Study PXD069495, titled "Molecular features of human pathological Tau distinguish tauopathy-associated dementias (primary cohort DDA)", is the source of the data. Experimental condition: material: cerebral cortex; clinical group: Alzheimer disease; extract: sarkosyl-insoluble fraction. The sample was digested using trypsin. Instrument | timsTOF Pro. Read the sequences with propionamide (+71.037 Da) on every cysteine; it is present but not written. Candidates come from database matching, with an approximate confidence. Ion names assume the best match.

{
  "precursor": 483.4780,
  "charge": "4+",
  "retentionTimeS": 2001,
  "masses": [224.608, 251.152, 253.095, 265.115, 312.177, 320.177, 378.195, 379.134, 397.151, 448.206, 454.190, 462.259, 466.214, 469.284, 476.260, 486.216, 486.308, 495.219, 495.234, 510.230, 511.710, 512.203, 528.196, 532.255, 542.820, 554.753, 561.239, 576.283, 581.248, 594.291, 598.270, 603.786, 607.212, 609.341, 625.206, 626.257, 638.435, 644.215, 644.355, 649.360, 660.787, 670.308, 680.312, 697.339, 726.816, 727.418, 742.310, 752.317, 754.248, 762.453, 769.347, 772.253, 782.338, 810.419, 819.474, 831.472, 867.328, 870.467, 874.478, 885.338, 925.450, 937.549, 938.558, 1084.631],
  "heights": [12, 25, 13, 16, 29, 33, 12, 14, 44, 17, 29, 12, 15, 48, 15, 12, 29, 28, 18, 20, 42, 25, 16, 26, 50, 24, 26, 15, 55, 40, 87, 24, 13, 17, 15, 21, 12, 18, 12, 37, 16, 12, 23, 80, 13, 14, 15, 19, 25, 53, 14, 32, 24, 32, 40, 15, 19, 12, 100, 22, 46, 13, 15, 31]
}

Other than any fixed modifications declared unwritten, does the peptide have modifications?
Yep: deamidation on N5.

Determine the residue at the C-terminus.
Arginine, written R.

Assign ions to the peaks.
  312.177 y2
  466.214 y4-NH3
  495.219 b9-NH3++
  561.239 b10++
  576.283 b5-H2O
  581.248 y5-NH3
  594.291 b5
  598.270 y5
  603.786 y11++
  660.787 y12-NH3++
  680.312 y6-NH3
  697.339 y6
  726.816 y13++
  810.419 y7
  925.450 y8

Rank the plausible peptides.
1. VHLEN(+0.98)MGSHDIVDGNHR 98%

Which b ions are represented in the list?
b5 and b10.

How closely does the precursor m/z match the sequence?
The expected m/z is 483.4761, making the error +4.0 ppm.

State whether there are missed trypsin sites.
Count: 0.

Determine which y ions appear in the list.
y2, y5, y6, y7, y8, y11 and y13.